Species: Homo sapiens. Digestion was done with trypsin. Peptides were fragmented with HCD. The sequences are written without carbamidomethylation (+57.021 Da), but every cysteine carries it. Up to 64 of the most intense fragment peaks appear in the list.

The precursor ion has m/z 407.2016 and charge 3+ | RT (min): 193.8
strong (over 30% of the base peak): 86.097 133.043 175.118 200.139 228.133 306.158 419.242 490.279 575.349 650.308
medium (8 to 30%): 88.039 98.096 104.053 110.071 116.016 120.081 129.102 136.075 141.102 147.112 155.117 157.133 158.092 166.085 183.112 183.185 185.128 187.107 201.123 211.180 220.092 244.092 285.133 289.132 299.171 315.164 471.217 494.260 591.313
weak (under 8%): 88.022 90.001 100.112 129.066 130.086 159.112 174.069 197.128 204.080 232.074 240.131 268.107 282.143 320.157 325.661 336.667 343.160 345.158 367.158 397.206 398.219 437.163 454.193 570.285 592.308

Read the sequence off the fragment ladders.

The precursor at m/z 407.2016 with charge 3+ has a neutral mass of 1218.583 Da.

Stepping through the y ions from the C-terminus, beginning from water plus a proton (19.018):
y1 175.118: +156.100 = R
y2 306.158: +131.040 = M
y3 419.242: +113.084 = L/I
y4 490.279: +71.037 = A
y5 650.308: +160.029 = C(+57.02)
Spacing between the final y ion and MH+: 569.28 = an unassigned stretch

b ladder as read from the N-terminus, with a proton (1.007) as the base:
b2 228.133: +227.126 = maybe A + R, or L/I + N, or Q + V; order not shown
b3 299.171: +71.038 = A
b5 471.217: +172.046 = maybe D + G; order not shown
b6 570.285: +99.068 = V

So far the sequence reads <gap 227.126>A<gap 172.046>VCALMR, with masses in place of the unread parts. Mass does not tell L from I, so L stands for either.

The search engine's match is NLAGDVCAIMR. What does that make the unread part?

227.126 = NL (calculated 227.127)
172.046 = GD (calculated 172.048)
Calculated mass 1218.585 Da; observed 1218.583 Da.

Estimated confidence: high, 99%
Ions assigned:
immonium L/I: 86.097
immonium D: 88.039
immonium M: 104.053
internal-AG: 129.066
immonium C(cam): 133.043
internal-LA-CO: 157.133
y1-NH3: 158.092
y1: 175.118
internal-LA: 185.128
a2: 200.139
internal-CA-CO: 204.080
b2: 228.133
internal-CA: 232.074
internal-AGD: 244.092
b3-NH3: 282.143
y2-NH3: 289.132
b3: 299.171
y2: 306.158
y5(2+): 325.661
internal-AGDV: 343.160
internal-CAI: 345.158
y3: 419.242
b5-NH3: 454.193
b5: 471.217
y4: 490.279
b6: 570.285
y5: 650.308